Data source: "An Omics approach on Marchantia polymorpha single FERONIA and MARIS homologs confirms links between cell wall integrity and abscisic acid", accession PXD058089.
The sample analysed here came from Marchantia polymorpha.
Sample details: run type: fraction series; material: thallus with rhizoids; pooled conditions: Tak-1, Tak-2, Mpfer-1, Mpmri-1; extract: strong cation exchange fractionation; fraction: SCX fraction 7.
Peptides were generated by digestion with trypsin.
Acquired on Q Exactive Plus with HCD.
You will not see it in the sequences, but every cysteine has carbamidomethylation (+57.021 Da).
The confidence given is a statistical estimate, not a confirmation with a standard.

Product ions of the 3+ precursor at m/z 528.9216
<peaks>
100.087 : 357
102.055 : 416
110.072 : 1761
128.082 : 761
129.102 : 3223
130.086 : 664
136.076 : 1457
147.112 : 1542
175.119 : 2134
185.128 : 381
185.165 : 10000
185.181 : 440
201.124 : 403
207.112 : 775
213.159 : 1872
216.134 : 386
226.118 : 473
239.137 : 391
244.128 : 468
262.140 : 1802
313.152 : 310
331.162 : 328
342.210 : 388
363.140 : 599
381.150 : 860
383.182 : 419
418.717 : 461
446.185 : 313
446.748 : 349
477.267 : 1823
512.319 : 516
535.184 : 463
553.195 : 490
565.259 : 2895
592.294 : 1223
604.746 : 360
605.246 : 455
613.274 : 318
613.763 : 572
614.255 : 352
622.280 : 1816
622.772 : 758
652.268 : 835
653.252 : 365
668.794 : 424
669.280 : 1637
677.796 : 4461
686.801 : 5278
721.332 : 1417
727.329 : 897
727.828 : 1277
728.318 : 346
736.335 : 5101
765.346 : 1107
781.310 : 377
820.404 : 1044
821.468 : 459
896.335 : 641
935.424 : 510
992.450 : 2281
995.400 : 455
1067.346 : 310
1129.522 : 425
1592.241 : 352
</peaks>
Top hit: LVENHGDVEDSKDK (confidence 0.99)
Modifications: none
Chemical formula: C65H105N19O27
Intensity explained: 76%
Bonds covered: 12 of 13
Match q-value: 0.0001
Measured neutral mass: 1583.743 Da
Order taken from the database: S11-K12
Peaks accounted for:
| m/z | ion |
|---|---|
| 147.112 | y(1) +K |
| 262.140 | y(2) +D |
| 477.267 | y(4) +SK |
| 239.137 | y(4)^2 |
| 592.294 | y(5) +D |
| 721.332 | y(6) +E |
| 820.404 | y(7) +V |
| 935.424 | y(8) +D |
| 992.450 | y(9) +G |
| 1129.522 | y(10) +H |
| 565.259 | y(10)^2 |
| 622.280 | y(11)^2 +N |
| 686.801 | y(12)^2 +E |
| 736.335 | y(13)^2 +V |
| 213.159 | b(2) +LV |
| 765.346 | b(7) |
| 383.182 | b(7)^2 |
| 129.102 | y(1)-18 |
| 130.086 | y(1)-17 |
| 244.128 | y(2)-18 |
| 613.274 | y(11)-18^2 |
| 613.763 | y(11)-17^2 |
| 677.796 | y(12)-18^2 |
| 727.329 | y(13)-18^2 |
| 727.828 | y(13)-17^2 |
| 185.165 | a(2) |
| 216.134 | int. SK |
| 313.152 | int. DSK-18 |
| 331.162 | int. DSK |
| 363.140 | int. ENH-18 |
| 381.150 | int. ENH |
| 446.185 | int. DSKD |
| 102.055 | imm(E) |
| 110.072 | imm(H) |